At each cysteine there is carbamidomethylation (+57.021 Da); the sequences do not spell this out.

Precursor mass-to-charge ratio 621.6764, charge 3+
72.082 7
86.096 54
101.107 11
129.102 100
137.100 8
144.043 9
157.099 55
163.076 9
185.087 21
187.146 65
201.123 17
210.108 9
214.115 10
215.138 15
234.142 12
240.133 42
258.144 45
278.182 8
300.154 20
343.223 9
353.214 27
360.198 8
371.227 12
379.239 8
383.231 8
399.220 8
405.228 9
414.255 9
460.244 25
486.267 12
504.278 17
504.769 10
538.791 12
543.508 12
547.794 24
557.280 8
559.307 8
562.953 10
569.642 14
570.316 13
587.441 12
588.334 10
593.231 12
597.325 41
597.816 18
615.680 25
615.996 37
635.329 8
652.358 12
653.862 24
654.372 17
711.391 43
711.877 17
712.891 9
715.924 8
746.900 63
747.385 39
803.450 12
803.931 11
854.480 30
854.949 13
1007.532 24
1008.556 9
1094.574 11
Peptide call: GVTIADIVSPTLHVPESK
Match probability: 99%
PTMs: none
Elemental formula: C83H139N21O27
Bonds covered: 12 of 17
Neutral mass: 1862.007 Da
Residues whose order the peaks leave open: G1-V2, P10-T11, L12-H13, P15-E16, S17-K18
What each peak is: 234.142 y2, 460.244 y4, 559.307 y5, 405.228 y7^2, 1007.532 y9, 504.278 y9^2, 1094.574 y10, 547.794 y10^2, 597.325 y11^2, 653.862 y12^2, 711.391 y13^2, 746.900 y14^2, 803.450 y15^2, 157.099 b2, 258.144 b3, 371.227 b4, 538.791 y10-H2O^2, 588.334 y11-H2O^2, 240.133 b3-H2O, 353.214 b4-H2O, 652.358 b7-H2O, 129.102 a2, 615.680 parent-H2O^3, 615.996 parent-NH3^3, 201.123 int(VT), 215.138 int(TI), 300.154 int(IAD), 399.220 int(ADIV), 72.082 Imm-V, 86.096 Imm-L/I, 101.107 Imm-K

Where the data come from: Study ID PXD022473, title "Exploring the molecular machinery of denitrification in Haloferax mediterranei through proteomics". The origin of the sample is Haloferax mediterranei ATCC 33500. Experimental condition: strain: R-4 (ATCC 33500); material: membrane fraction (detergent micelles); genotype: wild type; treatment: anaerobic with 50 mM nitrate (denitrifying); time: 6 days anaerobic incubation; medium: 20% salt water with 0.5% yeast extract; extract: Triton X-100 solubilised membrane proteins; method: reversed-phase peptide LC, positive ESI QTOF, Auto MS/MS. Protease: trypsin. How were the ions fragmented? By CID.